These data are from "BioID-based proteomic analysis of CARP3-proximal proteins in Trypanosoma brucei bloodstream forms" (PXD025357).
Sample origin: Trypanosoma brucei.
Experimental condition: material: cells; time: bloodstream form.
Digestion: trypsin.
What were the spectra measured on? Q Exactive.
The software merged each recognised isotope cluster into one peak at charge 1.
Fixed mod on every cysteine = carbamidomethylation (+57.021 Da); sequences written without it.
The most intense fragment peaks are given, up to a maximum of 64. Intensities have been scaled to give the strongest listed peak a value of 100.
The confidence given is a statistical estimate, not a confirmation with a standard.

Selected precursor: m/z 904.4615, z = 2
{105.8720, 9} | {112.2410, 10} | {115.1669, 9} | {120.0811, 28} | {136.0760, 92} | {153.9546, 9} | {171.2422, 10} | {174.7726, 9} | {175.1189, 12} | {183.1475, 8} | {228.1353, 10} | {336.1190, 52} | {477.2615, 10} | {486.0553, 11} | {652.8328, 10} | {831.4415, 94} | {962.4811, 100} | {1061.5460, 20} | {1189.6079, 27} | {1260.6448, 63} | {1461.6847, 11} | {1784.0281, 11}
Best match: GDYLVAQVMPNGLFGAR - 90%
Modifications: none | Calculated mass: 1806.9087 Da | Intensity explained: 81% | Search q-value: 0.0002 | From protein: Radial spoke protein RSP9 (Tb08.12O16.380, Q57YF0) | Residues the ladder does not order: G1-Y3, L4-V5, P10-A16
Peak assignments: 962.4811 y9; 831.4415 y8; 136.0760 Imm-Y; 1260.6448 y12; 336.1190 b3; 120.0811 Imm-F; 1189.6079 y11; 1061.5460 y10; 175.1189 y1; 228.1353 int(QV)